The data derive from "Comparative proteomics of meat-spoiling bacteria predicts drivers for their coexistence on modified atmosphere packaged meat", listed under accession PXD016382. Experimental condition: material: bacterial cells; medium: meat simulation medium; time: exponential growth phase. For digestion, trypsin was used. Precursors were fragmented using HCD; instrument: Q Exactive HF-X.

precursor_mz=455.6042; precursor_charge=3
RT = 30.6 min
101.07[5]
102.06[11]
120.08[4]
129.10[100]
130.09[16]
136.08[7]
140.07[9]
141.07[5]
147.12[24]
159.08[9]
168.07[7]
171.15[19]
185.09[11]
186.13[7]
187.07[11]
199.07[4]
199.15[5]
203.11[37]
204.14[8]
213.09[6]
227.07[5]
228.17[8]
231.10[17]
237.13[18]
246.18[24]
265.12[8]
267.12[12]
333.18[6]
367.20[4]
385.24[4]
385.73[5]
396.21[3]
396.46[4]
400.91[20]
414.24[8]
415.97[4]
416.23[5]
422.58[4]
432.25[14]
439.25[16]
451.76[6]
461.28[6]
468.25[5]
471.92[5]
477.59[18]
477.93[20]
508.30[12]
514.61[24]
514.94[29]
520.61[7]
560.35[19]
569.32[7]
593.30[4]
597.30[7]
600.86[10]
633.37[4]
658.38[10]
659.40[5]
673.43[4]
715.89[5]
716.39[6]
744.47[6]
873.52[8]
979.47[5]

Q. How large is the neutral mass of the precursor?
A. Neutral mass: 1363.791 Da; formula: (m/z − 1.00728) × 3.

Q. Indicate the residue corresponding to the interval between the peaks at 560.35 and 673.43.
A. The gap comes to 113.08. The residue that fits is leucine or isoleucine (L/I), residue mass 113.08.

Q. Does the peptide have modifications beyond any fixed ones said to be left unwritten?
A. No, nothing to report.

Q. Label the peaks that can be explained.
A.
y_1 +K: 147.12
y_3 +GE: 333.18
y_4 +K: 461.28
y_5 +V: 560.35
y_6 +I: 673.43
y_7 +A: 744.47
y_8 +E: 873.52
y_10^2+ +TY: 569.32
y_11^2+ +K: 633.37
y_11^3+: 422.58
b_2 +VK: 228.17
y_1-H2O: 129.10
y_1-NH3: 130.09
b_9-NH3^2+: 508.30
imm. E: 102.06
imm. Y: 136.08

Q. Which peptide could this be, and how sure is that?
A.
1. VKTYEAIVKGEK (98%)